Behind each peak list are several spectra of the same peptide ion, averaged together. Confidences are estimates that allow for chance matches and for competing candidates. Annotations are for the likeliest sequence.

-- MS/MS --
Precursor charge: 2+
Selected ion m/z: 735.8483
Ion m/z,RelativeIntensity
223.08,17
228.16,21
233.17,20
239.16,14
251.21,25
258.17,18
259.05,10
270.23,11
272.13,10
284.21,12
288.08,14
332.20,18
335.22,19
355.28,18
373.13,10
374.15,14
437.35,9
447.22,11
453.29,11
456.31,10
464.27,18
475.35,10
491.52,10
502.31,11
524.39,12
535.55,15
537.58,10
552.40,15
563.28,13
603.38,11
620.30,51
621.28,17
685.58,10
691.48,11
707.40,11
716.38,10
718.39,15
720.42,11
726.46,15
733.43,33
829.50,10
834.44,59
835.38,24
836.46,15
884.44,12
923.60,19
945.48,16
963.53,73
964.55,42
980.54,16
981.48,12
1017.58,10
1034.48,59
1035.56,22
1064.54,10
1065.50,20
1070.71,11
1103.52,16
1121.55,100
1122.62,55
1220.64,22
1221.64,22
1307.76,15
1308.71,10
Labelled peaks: 1121.55 y_10+, 963.53 y_8+, 834.44 y_7+, 1034.48 y_9+, 1122.62 y_10+ M+1, 620.30 y_5+, 964.55 y_8+ M+1, 733.43 y_6+, 251.21 b_2+, 835.38 y_7+ M+1, 1220.64 y_11+, 1035.56 y_9+ M+1, 233.17 b_2-H2O+, 335.22 y_2+, 464.27 y_3+, 332.20 b_3-H2O+, 223.08 a_2+, 621.28 y_5+ M+1, 945.48 y_8-H2O+, 1103.52 y_10-H2O+, 1307.76 y_12+, 563.28 y_4+, 720.42 b_7-H2O+, 447.22 y_3-NH3+, 716.38 y_6-NH3+, 1308.71 y_12+ M+1, 437.35 b_4+
Best hit: YSVSAETIGVEC[Carbamidomethyl]R [0.99]
PTMs: carbamidomethylation on C12
Elemental formula: C61H99N17O23S
Backbone bonds with an ion: 11 of 12
Protein match: Histidinol-phosphate aminotransferase (hisC, P06986)
Species: Escherichia coli

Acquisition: organism=Escherichia coli. Fragmentation technique: HCD. Fragment tolerance: 0.5 m/z.